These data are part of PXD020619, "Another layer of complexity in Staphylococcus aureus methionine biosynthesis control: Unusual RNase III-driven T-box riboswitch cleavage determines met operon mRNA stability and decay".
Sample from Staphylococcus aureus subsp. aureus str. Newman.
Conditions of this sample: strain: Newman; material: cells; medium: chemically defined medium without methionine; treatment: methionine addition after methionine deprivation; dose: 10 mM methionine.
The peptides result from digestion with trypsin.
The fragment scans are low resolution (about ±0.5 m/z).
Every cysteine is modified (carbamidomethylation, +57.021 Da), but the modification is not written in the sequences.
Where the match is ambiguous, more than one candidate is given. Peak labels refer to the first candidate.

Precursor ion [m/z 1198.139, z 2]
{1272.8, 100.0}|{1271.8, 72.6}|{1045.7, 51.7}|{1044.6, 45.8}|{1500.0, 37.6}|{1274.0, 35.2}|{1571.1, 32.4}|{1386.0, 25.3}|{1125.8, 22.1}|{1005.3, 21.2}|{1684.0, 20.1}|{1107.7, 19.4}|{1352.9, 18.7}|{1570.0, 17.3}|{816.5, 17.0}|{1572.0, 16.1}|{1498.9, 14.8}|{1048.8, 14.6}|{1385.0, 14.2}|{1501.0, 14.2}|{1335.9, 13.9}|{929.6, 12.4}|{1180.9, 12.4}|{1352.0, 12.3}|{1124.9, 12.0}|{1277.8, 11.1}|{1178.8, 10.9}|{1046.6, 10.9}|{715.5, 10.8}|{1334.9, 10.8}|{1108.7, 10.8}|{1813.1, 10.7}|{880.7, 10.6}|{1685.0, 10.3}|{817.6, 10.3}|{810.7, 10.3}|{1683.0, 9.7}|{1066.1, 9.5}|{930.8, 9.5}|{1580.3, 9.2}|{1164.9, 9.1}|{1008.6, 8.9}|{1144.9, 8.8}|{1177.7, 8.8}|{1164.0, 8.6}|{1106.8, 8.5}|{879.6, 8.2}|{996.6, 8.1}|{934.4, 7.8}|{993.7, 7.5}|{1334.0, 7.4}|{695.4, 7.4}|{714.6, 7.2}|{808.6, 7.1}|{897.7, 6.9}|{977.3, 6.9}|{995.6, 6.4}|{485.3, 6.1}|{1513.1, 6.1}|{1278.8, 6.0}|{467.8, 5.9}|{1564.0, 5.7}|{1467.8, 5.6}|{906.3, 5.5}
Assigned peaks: b8-H2O = 695.4, y6 = 715.5, b9-H2O = 808.6, y7 = 816.5, y7 iso1 = 817.6, b10-H2O = 879.6, b10 = 897.7, y8 = 929.6, y8 iso1 = 930.8, b11-H2O = 993.7, y19-H2O++ = 995.6, y9 = 1044.6, b12-H2O = 1106.8, b12-NH3 = 1107.7, b12-NH3 iso1 = 1108.7, b12 = 1124.9, y10-H2O = 1125.8, b13-H2O = 1177.7, b13-NH3 = 1178.8, y12 = 1271.8, b15-H2O = 1334.0, b15-NH3 = 1334.9, b15 = 1352.0, y13 = 1385.0, y14 = 1498.9, y15 = 1570.0, y16 = 1683.0
Best candidate: GGSVSPVELANIAGVDITTEQPLK (high)
PTMs: none
Elemental formula: C104H175N27O37
Theoretical neutral mass: 2394.2642 Da
Matched intensity: 40%
Backbone bonds with an ion: 9 of 23
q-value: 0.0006
Source protein: Oligopeptidase F (pepF, A0A0H3KGB8)
Residues: 556-579
Taxon: Staphylococcus aureus
Order not fixed by the main ion series: G1-E8, A13-V15, T19-K24